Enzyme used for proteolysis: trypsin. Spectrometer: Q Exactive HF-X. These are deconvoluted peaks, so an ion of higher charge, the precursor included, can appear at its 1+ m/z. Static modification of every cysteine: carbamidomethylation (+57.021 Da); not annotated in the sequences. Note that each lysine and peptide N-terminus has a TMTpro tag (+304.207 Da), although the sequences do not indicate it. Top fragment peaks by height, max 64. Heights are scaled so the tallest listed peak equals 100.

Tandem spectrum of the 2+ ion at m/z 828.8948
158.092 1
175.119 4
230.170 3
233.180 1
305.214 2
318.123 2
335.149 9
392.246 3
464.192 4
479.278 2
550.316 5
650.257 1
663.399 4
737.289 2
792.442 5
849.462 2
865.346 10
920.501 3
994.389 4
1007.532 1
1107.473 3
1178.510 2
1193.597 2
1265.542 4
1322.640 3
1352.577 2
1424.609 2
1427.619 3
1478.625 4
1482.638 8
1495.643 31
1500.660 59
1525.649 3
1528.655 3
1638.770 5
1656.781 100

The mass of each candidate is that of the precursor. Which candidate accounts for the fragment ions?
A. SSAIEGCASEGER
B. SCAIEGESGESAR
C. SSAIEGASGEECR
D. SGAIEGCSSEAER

Option C, SSAIEGASGEECR.

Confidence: secure
Peak identities: 1656.781 (parent), 865.346 (y8), 335.149 (y2), 792.442 (b5), 550.316 (b3), 663.399 (b4), 1265.542 (y12), 994.389 (y9), 464.192 (y3), 175.119 (y1), 392.246 (b1), 1107.473 (y10), 920.501 (b7), 1322.640 (b11), 849.462 (b6), 1193.597 (b10), 1178.510 (y11), 318.123 (y2-NH3), 479.278 (b2), 305.214 (intact tag), 737.289 (y6), 1007.532 (b8), 650.257 (y5), 158.092 (y1-NH3)